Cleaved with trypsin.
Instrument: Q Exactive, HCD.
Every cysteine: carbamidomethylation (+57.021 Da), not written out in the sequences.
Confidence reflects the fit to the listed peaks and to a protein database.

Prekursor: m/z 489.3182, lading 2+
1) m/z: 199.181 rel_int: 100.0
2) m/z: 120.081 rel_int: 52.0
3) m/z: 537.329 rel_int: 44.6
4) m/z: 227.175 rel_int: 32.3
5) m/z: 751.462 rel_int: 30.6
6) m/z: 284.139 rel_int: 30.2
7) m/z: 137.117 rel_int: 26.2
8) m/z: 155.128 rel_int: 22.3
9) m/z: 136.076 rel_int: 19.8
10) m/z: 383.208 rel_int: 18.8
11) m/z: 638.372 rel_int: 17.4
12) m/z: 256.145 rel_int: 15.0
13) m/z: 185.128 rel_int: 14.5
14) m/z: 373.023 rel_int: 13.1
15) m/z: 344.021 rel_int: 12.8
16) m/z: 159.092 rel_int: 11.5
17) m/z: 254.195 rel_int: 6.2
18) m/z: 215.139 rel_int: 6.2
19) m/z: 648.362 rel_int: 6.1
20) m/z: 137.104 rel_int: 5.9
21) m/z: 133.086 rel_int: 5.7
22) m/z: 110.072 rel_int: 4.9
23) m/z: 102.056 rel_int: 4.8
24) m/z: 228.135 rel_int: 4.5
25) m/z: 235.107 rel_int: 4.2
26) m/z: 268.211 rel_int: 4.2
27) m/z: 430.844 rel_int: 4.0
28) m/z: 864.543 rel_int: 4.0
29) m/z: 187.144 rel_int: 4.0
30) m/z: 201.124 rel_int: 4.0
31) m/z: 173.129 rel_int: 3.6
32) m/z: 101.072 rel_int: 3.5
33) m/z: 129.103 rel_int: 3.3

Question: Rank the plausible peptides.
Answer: LLLTPWVK[Label:13C(6)15N(2)] - very strong

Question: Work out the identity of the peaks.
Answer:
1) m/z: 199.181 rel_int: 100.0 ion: a2+
2) m/z: 120.081 rel_int: 52.0 ion: ?
3) m/z: 537.329 rel_int: 44.6 ion: y4+
4) m/z: 227.175 rel_int: 32.3 ion: b2+
5) m/z: 751.462 rel_int: 30.6 ion: y6+
6) m/z: 284.139 rel_int: 30.2 ion: internal PW
7) m/z: 137.117 rel_int: 26.2 ion: y1-H2O+
8) m/z: 155.128 rel_int: 22.3 ion: y1+
9) m/z: 136.076 rel_int: 19.8 ion: ?
10) m/z: 383.208 rel_int: 18.8 ion: internal PWV
11) m/z: 638.372 rel_int: 17.4 ion: y5+
12) m/z: 256.145 rel_int: 15.0 ion: internal PW-CO
13) m/z: 185.128 rel_int: 14.5 ion: ?
14) m/z: 373.023 rel_int: 13.1 ion: ?
15) m/z: 344.021 rel_int: 12.8 ion: ?
16) m/z: 159.092 rel_int: 11.5 ion: W immonium
17) m/z: 254.195 rel_int: 6.2 ion: y2+
18) m/z: 215.139 rel_int: 6.2 ion: internal LT
19) m/z: 648.362 rel_int: 6.1 ion: ?
20) m/z: 137.104 rel_int: 5.9 ion: ?
21) m/z: 133.086 rel_int: 5.7 ion: ?
22) m/z: 110.072 rel_int: 4.9 ion: ?
23) m/z: 102.056 rel_int: 4.8 ion: ?
24) m/z: 228.135 rel_int: 4.5 ion: ?
25) m/z: 235.107 rel_int: 4.2 ion: ?
26) m/z: 268.211 rel_int: 4.2 ion: ?
27) m/z: 430.844 rel_int: 4.0 ion: ?
28) m/z: 864.543 rel_int: 4.0 ion: y7+
29) m/z: 187.144 rel_int: 4.0 ion: internal LT-CO
30) m/z: 201.124 rel_int: 4.0 ion: ?
31) m/z: 173.129 rel_int: 3.6 ion: ?
32) m/z: 101.072 rel_int: 3.5 ion: ?
33) m/z: 129.103 rel_int: 3.3 ion: ?

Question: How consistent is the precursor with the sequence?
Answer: Using the theoretical m/z of 489.3173, one obtains an error of +1.8 ppm.